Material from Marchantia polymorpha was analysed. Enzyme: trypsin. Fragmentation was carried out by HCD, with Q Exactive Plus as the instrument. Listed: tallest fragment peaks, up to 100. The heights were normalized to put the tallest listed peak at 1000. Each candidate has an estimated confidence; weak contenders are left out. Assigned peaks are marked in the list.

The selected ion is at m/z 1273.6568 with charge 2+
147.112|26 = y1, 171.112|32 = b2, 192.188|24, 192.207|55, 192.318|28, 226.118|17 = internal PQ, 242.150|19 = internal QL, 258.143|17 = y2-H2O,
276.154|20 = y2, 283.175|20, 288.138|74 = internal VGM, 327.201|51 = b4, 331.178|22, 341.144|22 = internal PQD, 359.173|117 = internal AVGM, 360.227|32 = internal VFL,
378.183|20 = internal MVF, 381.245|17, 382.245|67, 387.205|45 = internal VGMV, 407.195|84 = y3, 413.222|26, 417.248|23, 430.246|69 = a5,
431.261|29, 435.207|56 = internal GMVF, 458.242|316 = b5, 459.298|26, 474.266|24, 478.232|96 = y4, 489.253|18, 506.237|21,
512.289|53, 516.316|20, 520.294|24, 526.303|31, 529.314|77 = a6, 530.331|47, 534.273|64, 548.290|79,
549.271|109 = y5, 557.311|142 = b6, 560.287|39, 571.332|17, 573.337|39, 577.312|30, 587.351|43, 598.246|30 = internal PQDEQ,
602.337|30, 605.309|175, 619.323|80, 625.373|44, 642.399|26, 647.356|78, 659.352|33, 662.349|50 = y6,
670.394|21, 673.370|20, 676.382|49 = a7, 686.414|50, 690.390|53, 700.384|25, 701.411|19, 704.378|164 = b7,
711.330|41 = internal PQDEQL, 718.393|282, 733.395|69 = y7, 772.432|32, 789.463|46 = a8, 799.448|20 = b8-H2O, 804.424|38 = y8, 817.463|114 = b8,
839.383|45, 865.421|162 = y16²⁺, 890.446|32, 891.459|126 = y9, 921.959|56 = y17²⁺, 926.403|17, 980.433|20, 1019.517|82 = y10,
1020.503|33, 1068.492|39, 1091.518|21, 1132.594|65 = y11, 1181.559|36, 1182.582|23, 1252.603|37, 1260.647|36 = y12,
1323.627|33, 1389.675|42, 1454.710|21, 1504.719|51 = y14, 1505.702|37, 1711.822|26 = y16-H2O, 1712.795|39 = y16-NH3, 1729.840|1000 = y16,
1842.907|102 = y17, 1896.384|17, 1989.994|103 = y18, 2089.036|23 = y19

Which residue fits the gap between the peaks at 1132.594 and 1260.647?
Peak-to-peak difference 128.053; matches glutamine (Q), residue mass 128.059.

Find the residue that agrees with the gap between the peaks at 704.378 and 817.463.
The interval measures 113.085 and matches leucine or isoleucine (L/I), residue mass 113.084.

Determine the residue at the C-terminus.
That is lysine (K).

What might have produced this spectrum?
VAVGMVFLPQDEQLQSAALAAMEK 0.99

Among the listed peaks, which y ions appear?
y1, y2, y3, y4, y5, y6, y7, y8, y9, y10, y11, y12, y14, y16, y17, y18 and y19.

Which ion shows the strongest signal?
m/z 1729.840 is due to y16, that is, the last 16 residues (PQDEQLQSAALAAMEK), charge 1+.

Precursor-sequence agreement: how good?
Using the theoretical m/z of 1273.6533, one obtains an error of +2.8 ppm.

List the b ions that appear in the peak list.
b2, b4, b5, b6, b7 and b8.